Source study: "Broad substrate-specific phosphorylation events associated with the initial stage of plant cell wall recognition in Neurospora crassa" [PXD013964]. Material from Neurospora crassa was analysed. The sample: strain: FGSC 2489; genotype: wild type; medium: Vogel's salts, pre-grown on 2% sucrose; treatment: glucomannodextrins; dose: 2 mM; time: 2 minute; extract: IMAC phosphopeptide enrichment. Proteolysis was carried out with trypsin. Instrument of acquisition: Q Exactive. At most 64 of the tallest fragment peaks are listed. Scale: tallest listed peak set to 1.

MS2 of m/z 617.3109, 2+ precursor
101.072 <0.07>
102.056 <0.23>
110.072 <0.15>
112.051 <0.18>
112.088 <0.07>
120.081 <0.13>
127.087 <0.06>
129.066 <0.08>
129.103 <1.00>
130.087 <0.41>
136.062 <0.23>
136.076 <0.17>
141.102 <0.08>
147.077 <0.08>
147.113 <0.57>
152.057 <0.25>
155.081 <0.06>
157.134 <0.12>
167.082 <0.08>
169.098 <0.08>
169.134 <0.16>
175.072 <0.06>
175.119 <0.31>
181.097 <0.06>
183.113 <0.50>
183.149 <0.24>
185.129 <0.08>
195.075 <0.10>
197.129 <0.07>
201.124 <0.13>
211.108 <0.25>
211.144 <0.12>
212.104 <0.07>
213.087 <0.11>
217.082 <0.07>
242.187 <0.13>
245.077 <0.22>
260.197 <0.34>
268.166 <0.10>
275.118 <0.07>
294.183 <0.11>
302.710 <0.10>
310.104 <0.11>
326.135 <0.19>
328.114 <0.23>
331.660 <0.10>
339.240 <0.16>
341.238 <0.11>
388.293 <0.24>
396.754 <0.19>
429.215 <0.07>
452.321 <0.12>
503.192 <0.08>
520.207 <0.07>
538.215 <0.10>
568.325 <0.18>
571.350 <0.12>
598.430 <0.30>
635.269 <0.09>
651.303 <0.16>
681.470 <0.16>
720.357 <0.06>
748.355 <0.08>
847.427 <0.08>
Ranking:
1) (pyro)-QVDET(ph)PIKLK (99%)
Share of listed intensity explained: 50%; Protein match: Origin recognition complex subunit 2 (NCU01370, Q1K711); Location: 117-126; Taxon: Neurospora crassa; Observed mass: 1232.607 Da
Interpreted peaks:
101.072 → Imm-Q
102.056 → Imm-E
129.103 → y(1)-H2O+
130.087 → y(1)-NH3+
147.113 → y(1)+
183.113 → a(2)+
211.108 → b(2)+
242.187 → y(2)-H2O+
260.197 → y(2)+
326.135 → b(3)+
339.240 → internal PIK
341.238 → y(6)-H3PO4++
388.293 → y(3)+
452.321 → internal PIKL
538.215 → b(5)-H3PO4+
568.325 → prec-H3PO4++
598.430 → y(5)+
635.269 → b(6)-H3PO4+
681.470 → y(6)-H3PO4+
748.355 → b(7)-H3PO4+